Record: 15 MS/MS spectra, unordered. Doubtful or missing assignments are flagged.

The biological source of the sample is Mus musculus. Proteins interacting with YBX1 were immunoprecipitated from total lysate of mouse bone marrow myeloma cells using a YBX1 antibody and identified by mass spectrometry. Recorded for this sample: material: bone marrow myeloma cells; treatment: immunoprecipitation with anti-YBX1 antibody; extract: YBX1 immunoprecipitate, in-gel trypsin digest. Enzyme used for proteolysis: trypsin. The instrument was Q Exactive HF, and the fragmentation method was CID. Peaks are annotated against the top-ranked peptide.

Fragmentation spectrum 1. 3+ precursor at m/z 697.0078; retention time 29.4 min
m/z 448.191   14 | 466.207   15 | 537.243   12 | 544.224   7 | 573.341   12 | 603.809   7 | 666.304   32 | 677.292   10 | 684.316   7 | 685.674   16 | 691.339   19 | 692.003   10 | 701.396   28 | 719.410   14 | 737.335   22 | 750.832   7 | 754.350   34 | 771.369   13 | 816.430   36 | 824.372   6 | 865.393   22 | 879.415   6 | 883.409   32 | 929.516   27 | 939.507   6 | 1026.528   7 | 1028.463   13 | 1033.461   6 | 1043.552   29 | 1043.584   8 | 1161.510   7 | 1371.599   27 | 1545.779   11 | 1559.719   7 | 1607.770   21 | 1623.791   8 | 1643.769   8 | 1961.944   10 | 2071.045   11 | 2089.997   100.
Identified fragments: 448.191 is b5-18, 466.207 is b5, 537.243 is b6, 573.341 is y5, 603.809 is y10^2, 666.304 is b7-18, 684.316 is b7, 691.339 is precursor-17^3, 701.396 is y6, 737.335 is b8-18, 816.430 is y7, 865.393 is b9-18, 883.409 is b9, 929.516 is y8, 1026.528 is y9-17, 1028.463 is b10-18, 1043.552 is y9, 1371.599 is b13-17, 1623.791 is y14
Ranked matches:
1) EGAAHAFAQYNLDQFT[Dehydrated]PVK - 55%
2) EGAAHAFAQYNLD[Dehydrated]QFTPVK - 30%
Localization is not certain.

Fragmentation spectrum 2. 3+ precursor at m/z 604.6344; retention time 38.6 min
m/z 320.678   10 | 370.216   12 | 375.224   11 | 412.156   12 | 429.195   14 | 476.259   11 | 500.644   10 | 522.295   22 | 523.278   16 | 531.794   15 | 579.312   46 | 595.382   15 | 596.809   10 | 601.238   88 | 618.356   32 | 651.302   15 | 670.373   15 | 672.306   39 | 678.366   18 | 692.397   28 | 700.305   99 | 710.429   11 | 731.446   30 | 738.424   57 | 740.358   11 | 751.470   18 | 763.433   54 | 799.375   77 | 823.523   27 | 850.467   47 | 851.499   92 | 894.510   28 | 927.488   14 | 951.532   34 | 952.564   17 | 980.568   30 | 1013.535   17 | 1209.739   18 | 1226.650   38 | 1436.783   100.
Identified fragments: 375.224 is y3, 429.195 is b3, 522.295 is y4, 579.312 is y5, 601.238 is b5, 672.306 is a6, 692.397 is y6, 700.305 is b6, 763.433 is y7, 799.375 is b7, 850.467 is y8, 1013.535 is y9
Ranked matches:
1) [Carbamidomethyl]-HYAGDVVYSAIGFIDK - 60%
2) H[Carbamidomethyl]YAGDVVYSAIGFIDK - 10%
Localization is not certain.

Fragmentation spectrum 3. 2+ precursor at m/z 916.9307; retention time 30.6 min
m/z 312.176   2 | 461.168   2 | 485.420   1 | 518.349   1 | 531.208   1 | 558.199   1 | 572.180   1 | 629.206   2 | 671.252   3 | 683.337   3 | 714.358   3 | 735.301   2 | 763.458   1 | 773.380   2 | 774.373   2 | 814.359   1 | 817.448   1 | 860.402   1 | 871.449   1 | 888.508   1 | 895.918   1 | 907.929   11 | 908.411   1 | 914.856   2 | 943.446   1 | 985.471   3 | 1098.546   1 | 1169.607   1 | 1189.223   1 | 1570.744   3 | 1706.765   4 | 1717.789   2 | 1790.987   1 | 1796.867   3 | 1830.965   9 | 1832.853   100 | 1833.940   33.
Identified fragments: 312.176 is y2, 461.168 is b4-18, 714.358 is y6, 735.301 is b7, 907.929 is precursor-18^2, 908.411 is precursor-17^2, 985.471 is y9, 1098.546 is y10, 1169.607 is y11, 1570.744 is y15, 1832.853 is precursor
Ranked matches:
1) FDSEGQALDGVSISDHR - 90%
Matched intensity: 61%
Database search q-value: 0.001

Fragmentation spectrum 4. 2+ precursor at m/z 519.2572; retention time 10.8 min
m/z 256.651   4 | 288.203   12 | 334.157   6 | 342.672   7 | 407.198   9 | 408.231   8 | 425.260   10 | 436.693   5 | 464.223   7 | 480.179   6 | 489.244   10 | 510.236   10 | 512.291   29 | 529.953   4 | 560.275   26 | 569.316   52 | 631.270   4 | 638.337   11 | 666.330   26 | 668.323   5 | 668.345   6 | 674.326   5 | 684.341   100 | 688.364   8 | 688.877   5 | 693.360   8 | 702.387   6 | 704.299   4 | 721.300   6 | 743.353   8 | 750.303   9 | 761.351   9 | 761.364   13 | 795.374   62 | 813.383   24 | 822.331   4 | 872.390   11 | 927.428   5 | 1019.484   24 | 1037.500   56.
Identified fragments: 256.651 is y4^2, 288.203 is y2, 408.231 is y3-17, 425.260 is y3, 512.291 is y4, 569.316 is y5, 666.330 is y6, 750.303 is b7, 795.374 is y7, 1037.500 is precursor
Ranked matches:
1) ELEN[Ammonia-loss]GSHIR - 75%

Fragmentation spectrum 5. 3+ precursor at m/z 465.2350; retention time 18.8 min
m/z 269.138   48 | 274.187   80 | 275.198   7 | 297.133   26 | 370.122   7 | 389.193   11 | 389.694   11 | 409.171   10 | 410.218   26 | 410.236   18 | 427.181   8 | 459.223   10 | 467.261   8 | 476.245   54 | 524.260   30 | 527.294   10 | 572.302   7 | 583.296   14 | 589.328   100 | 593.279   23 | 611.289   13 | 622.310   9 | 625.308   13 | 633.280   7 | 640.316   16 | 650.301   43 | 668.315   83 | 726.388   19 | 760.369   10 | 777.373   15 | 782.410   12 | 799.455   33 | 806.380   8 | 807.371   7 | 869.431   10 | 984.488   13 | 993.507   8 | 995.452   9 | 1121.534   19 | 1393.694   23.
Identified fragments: 274.187 is y2, 297.133 is b2-18, 410.218 is b3-18, 459.223 is y4-17, 476.245 is y4, 524.260 is b4-18, 572.302 is y5-17, 583.296 is a5, 589.328 is y5, 593.279 is b5-18, 611.289 is b5, 640.316 is a6, 650.301 is b6-18, 668.315 is b6, 726.388 is y6, 1393.694 is precursor
Ranked matches:
1) QWLNS[Dehydrated]GHISDVR - 30%

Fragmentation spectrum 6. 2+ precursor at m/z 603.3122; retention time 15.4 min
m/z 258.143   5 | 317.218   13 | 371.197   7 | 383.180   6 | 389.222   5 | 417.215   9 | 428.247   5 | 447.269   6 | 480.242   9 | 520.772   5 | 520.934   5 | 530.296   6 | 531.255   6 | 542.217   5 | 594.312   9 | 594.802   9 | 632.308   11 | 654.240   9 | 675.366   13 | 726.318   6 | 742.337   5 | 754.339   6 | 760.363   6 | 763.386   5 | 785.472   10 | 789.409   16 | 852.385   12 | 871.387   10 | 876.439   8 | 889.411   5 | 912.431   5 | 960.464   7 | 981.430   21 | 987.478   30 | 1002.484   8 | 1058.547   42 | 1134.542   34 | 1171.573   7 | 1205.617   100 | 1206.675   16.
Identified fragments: 317.218 is y3, 417.215 is b4, 428.247 is y4-18, 480.242 is y9^2, 520.772 is y10-18^2, 531.255 is b5, 594.312 is precursor-18^2, 594.802 is precursor-17^2, 632.308 is b6, 675.366 is y6, 760.363 is b7, 789.409 is y7, 871.387 is b8-18, 876.439 is y8, 889.411 is b8, 1002.484 is b9, 1058.547 is y10, 1205.617 is precursor
Ranked matches:
1) FVT[Dehydrated]SNTQELGK - 85%
Matched intensity: 57%
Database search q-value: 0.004

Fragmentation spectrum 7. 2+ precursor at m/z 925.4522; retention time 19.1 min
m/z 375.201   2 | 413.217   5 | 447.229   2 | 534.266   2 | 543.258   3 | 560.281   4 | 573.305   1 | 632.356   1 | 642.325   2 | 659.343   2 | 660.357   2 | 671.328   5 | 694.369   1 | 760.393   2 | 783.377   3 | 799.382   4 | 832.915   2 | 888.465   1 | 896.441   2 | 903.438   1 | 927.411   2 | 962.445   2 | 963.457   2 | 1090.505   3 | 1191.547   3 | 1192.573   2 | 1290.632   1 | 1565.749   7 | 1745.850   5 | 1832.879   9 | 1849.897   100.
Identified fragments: 375.201 is int(VQF), 413.217 is b4, 447.229 is y4, 534.266 is y5, 543.258 is b5-17, 560.281 is b5, 642.325 is b6-17, 659.343 is b6, 671.328 is y6, 760.393 is b7, 783.377 is y13^2, 799.382 is y7, 832.915 is y14^2, 888.465 is b8, 962.445 is y8, 1090.505 is y9, 1191.547 is y10, 1290.632 is y11, 1565.749 is y13, 1849.897 is precursor
Ranked matches:
1) [Carbamidomethyl]-GAVQFVTQYQHSSGQR - 70%

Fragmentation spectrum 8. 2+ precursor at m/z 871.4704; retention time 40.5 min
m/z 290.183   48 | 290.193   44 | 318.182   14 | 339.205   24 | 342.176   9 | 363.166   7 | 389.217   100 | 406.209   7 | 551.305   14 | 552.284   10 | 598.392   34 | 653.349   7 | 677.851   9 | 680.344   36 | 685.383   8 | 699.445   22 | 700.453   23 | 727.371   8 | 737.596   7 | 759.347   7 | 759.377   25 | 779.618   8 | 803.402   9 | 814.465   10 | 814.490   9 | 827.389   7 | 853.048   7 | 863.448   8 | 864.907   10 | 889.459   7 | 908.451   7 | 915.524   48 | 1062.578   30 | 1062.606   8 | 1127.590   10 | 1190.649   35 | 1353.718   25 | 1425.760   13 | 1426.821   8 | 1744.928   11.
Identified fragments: 290.183 is a2, 318.182 is b2, 339.205 is int(PLQ), 363.166 is int(AYQ), 389.217 is b3, 552.284 is b4, 598.392 is y5, 680.344 is b5, 699.445 is y6, 814.465 is y7, 915.524 is y8, 1062.578 is y9, 1190.649 is y10, 1353.718 is y11
Ranked matches:
1) [Carbamidomethyl]-FIAYQFTDTPLQIK - 75%

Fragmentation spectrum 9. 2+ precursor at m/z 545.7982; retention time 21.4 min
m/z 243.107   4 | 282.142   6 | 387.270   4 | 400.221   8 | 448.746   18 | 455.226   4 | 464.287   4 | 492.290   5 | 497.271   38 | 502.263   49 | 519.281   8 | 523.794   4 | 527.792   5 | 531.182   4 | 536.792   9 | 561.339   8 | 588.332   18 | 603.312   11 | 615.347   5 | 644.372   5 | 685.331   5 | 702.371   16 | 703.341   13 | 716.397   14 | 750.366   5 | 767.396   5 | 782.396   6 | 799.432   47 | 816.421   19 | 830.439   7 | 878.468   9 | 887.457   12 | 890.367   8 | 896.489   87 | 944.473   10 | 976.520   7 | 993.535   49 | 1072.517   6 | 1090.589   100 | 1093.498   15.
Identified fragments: 400.221 is y8^2, 448.746 is y9^2, 497.271 is y10^2, 502.263 is y5, 536.792 is precursor-18^2, 615.347 is y6, 702.371 is y7, 782.396 is y8-17, 799.432 is y8, 830.439 is b9, 878.468 is y9-18, 896.489 is y9, 944.473 is b10, 976.520 is y10-17, 993.535 is y10, 1090.589 is precursor
Ranked matches:
1) PPPPSIPSGNK - 99%
Matched intensity: 71%
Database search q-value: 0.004

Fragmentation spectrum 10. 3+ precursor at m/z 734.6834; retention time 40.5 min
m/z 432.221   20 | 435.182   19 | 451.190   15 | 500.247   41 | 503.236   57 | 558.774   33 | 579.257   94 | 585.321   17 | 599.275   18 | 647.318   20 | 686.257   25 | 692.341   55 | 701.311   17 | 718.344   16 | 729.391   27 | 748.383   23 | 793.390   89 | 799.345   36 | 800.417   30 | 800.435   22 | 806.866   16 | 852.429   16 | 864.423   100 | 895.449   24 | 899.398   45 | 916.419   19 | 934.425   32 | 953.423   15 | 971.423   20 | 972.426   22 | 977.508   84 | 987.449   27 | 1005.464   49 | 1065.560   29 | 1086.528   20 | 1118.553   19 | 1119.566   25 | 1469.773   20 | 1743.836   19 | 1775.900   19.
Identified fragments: 500.247 is b5, 647.318 is b6, 686.257 is y5, 692.341 is y12^2, 718.344 is b7, 799.345 is y6, 916.419 is b9-18, 934.425 is b9, 953.423 is y8-18, 971.423 is y8, 972.426 is y8 13C, 987.449 is b10-18, 1005.464 is b10, 1118.553 is b11, 1119.566 is b11 13C
Ranked matches:
1) TQGNVFATDAILATLM[Dioxidation]SC[Carbamidomethyl]TR - 85%
Matched intensity: 33%
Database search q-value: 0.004

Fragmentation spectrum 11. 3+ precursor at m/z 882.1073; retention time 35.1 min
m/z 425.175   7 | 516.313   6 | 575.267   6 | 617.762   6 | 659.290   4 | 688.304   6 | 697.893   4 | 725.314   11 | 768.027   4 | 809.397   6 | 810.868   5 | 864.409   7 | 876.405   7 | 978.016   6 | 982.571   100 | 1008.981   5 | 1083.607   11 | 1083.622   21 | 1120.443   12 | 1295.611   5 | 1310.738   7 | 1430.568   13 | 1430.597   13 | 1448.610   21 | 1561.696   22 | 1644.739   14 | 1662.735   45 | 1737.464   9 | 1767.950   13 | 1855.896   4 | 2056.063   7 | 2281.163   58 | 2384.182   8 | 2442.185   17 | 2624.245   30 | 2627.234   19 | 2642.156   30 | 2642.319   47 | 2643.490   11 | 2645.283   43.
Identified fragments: 425.175 is b3, 516.313 is y4, 697.893 is y12-17^2, 982.571 is y8, 1083.622 is y9, 1120.443 is b8, 1310.738 is y11, 1430.597 is b11-18, 1448.610 is b11, 1561.696 is b12, 1644.739 is b13-18, 1662.735 is b13
Ranked matches:
1) NFYNEH[Carbamidomethyl]EEITNLTPQQLIDLR - 15%
2) NFYNEHEE[Carbamidomethyl]ITNLTPQQLIDLR - 5%
3) NFYNEHE[Carbamidomethyl]EITNLTPQQLIDLR - 5%
4) NFYNE[Carbamidomethyl]HEEITNLTPQQLIDLR - 5%
Localization is not certain.

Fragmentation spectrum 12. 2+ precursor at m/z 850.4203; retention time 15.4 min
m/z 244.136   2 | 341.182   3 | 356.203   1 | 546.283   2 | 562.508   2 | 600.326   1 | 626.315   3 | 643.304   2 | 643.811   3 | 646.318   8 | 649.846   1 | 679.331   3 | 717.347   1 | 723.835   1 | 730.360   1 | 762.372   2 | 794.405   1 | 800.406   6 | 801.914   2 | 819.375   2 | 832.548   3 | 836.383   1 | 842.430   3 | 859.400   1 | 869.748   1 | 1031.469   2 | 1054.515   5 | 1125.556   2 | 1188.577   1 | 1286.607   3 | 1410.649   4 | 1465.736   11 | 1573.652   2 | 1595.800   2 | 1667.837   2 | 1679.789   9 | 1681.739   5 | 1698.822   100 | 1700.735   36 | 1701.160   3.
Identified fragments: none
Ranked matches: none found

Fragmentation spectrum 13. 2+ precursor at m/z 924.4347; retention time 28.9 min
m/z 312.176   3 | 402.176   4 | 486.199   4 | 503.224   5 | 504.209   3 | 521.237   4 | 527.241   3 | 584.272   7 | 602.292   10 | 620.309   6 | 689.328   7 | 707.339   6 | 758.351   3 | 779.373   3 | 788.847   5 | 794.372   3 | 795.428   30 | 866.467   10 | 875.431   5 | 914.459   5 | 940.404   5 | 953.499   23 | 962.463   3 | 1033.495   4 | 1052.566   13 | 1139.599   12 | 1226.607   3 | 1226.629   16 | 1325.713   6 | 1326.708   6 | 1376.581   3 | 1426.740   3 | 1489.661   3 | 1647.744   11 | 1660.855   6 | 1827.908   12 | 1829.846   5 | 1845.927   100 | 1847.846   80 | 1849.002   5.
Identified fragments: 788.847 is y11^2, 940.404 is y6, 1376.581 is y9, 1489.661 is y10, 1647.744 is y12, 1847.846 is precursor
Ranked matches:
1) SLASLC[Carbamidomethyl]LYC[Carbamidomethyl]H[Carbamidomethyl]EYFK - 30%
2) SLASLC[Carbamidomethyl]LYC[Carbamidomethyl]HE[Carbamidomethyl]YFK - 10%
Localization is not certain.

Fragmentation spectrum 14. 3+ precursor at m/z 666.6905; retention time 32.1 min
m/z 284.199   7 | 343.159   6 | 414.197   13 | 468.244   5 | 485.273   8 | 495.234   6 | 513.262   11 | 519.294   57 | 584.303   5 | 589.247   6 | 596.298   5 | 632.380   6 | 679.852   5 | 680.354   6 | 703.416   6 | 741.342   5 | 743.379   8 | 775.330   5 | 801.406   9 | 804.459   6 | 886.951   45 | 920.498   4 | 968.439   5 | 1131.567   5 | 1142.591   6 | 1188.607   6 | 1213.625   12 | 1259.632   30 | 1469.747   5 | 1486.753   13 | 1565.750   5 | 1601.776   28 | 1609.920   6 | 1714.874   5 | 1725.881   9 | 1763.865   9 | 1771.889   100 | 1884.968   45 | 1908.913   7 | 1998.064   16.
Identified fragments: none
Ranked matches: not identified

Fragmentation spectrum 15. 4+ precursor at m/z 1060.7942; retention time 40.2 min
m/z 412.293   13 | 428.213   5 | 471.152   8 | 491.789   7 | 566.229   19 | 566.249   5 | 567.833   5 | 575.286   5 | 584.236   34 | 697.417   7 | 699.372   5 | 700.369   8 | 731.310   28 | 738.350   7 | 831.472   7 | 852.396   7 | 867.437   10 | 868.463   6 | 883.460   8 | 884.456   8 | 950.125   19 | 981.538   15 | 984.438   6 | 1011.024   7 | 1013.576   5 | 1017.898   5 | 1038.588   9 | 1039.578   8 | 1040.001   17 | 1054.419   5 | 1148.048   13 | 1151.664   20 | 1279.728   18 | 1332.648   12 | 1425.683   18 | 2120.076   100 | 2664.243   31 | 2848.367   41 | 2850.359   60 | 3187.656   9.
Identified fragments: 412.293 is b3, 428.213 is int(EGLQ), 567.833 is b10-17^2, 575.286 is y4, 738.350 is y5, 852.396 is y6, 950.125 is y25^3, 1038.588 is b9, 1040.001 is y17^2, 1151.664 is b10, 1279.728 is b11, 1332.648 is y23^2, 2664.243 is y23, 2848.367 is y25
Ranked matches:
1) [Carbamidomethyl]-KIIPTLEEGLQLPSPTATSQLPLESDAVEC[Carbamidomethyl]LNYQHYK - 30%
2) K[Carbamidomethyl]IIPTLEEGLQLPSPTATSQLPLESDAVEC[Carbamidomethyl]LNYQHYK - 5%
Localization is not certain.